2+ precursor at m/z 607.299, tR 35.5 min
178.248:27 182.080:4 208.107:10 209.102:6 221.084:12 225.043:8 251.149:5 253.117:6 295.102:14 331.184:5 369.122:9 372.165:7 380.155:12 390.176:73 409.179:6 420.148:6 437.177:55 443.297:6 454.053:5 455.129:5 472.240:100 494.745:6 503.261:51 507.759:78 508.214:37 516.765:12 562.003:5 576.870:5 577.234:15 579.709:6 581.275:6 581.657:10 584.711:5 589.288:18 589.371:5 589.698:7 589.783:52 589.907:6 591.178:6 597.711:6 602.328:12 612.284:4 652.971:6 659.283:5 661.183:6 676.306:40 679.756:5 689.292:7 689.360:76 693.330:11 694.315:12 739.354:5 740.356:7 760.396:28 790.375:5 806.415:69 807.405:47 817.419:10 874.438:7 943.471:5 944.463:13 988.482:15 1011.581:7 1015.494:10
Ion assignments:
182.080  y1 +Y
253.117  y2 +A
390.176  y3 +H
503.261  y4 +I
602.328  y5 +V
689.360  y6 +S
760.396  y7 +A
817.419  y8 +G
874.438  y9 +G
988.482  y10 +N
494.745  y10²⁺
516.765  b11²⁺
372.165  y3-H2O
208.107  b2-H2O
380.155  b4-NH3
437.177  b5-NH3
508.214  b6-NH3
693.330  b8-H2O
694.315  b8-NH3
806.415  b9-H2O
807.405  b9-NH3
943.471  b10-H2O
944.463  b10-NH3
472.240  b10-H2O²⁺
1015.494  b11-NH3
507.759  b11-H2O²⁺
209.102  internal-HA
251.149  internal-IH
Match: QPNGGASVIHAY (prob. 99%)
PTMs: none
Formula: C53H80N16O17
Calculated mass: 1212.5887 Da
Protein: Lysine-specific demethylase RSBN1L (RSBN1L, Q6PCB5)
Residues: 354-365
Organism: Homo sapiens
Neutral mass: 1212.583 Da
Order not shown by the fragments: Q1-P2

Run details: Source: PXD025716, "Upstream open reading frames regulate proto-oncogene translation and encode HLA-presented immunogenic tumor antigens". Sample source (organism): Homo sapiens. Recorded for this sample: material: CD34-enriched hematopoietic progenitor cells from mobilized blood; clinical group: benign (no hematological malignancy); extract: HLA class I peptides (W6/32 immunoaffinity); method: nano-LC-MS/MS, Orbitrap Fusion Lumos, CID, positive. Enzyme field: none; sample not digested. Fragmentation type: CID.